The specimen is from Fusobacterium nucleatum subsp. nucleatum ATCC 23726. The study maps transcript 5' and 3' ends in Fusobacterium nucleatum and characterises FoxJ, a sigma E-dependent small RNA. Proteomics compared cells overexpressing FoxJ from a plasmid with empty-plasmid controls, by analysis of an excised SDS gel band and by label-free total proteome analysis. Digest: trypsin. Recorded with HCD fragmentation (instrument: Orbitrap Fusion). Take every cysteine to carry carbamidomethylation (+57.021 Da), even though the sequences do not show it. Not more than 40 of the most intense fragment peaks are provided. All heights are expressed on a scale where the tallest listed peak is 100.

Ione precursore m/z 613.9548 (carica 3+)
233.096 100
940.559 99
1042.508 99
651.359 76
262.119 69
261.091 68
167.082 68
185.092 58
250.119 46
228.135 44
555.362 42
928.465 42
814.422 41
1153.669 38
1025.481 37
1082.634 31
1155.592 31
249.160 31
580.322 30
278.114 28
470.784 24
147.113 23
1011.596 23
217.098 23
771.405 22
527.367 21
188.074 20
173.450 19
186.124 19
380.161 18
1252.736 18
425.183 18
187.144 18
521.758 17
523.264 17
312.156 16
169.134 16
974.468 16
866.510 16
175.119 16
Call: EMFNYINNYANYRK (99%)
Chemical formula: C83H118N22O24S; Cleavages seen: 8 of 13; Observed mass: 1838.843 Da; Residues whose order the peaks leave open: E1-M2, F3-Y5, N11-R13
Peak identities:
* 233.096 = a2
* 1042.508 = y8
* 651.359 = y5
* 261.091 = b2
* 928.465 = y7
* 814.422 = y6
* 1025.481 = y8-17
* 1155.592 = y9
* 580.322 = y4
* 147.113 = y1
* 380.161 = a3
* 425.183 = internal FNY
* 521.758 = y8^2